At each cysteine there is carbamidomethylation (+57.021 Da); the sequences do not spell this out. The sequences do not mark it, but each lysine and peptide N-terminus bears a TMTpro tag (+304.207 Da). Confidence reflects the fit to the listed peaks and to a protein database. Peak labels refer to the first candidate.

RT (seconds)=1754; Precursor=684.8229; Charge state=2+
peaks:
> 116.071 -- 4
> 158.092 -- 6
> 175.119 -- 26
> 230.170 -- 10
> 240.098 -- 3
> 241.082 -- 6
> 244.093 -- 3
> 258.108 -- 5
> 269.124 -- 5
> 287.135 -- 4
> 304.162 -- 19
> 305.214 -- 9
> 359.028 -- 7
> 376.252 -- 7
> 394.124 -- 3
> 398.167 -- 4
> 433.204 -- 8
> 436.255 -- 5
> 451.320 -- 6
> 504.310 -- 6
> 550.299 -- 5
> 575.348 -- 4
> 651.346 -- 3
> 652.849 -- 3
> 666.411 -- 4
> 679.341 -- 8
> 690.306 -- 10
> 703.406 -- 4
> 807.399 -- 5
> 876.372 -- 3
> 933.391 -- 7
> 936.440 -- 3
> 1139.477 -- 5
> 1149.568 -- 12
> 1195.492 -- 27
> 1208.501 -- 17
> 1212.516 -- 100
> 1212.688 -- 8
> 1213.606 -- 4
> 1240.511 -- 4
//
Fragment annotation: 175.12 = y1, 304.16 = y2, 433.20 = y3, 690.31 = y5, 876.37 = y7, 933.39 = y8, 436.26 = b1, 550.30 = b3, 679.34 = b4, 807.40 = b5, 936.44 = b6, 158.09 = y1-NH3, 287.14 = y2-NH3, 651.35 = a4, 244.09 = internal GGE, 305.21 = cleaved tag
What it could be:
* MGGEQEEER (confident, 99%)
Modified residues: only the fixed ones
Chemical formula: C48[13C]7H90N14[15N]2O22S
Precursor error: +0.0 ppm
Bond coverage: 8 of 8
Protein's organism: Mus musculus
Order not fixed by the main ion series: none

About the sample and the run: The sample was taken from Mus musculus. Sample conditions: material: chondrocytes; extract: total protein (unenriched); fraction: 08. Digestion was done with trypsin. MS used: Orbitrap Fusion Lumos.